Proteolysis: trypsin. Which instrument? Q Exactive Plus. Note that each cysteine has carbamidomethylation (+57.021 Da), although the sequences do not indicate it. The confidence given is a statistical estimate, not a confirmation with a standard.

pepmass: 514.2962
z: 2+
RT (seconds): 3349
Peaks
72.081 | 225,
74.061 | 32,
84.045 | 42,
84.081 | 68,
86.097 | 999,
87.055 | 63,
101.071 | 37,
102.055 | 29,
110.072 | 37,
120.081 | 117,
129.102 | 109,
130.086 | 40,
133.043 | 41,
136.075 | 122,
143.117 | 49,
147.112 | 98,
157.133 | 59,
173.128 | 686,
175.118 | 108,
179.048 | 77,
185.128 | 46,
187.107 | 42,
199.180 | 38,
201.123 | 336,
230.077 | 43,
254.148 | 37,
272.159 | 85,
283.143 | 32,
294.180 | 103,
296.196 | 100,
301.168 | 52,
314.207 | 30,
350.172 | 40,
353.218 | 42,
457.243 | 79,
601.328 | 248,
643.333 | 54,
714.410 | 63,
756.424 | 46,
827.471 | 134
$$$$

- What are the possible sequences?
  SLALSVYFK
Probability: 99%
Other candidates: none

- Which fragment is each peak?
  72.081 [imm V], 84.081 [imm K-NH3], 86.097 [imm L/I], 120.081 [imm F], 129.102 [y(1)-H2O], 130.086 [y(1)-NH3], 136.075 [imm Y], 147.112 [y(1)], 157.133 [int. LA-CO], 173.128 [a(2)], 185.128 [int. LA], 187.107 [int. SV], 201.123 [b(2)], 254.148 [b(3)-H2O], 272.159 [b(3)], 294.180 [y(2)], 350.172 [int. SVY], 457.243 [y(3)], 756.424 [y(6)]

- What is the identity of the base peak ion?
  Ion: imm L/I. m/z: 86.097. Corresponds to the immonium ion of leucine or isoleucine.

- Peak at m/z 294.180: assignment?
  The annotation at m/z 294.180 is y(2), which stands for the last 2 residues (FK), charge 1+.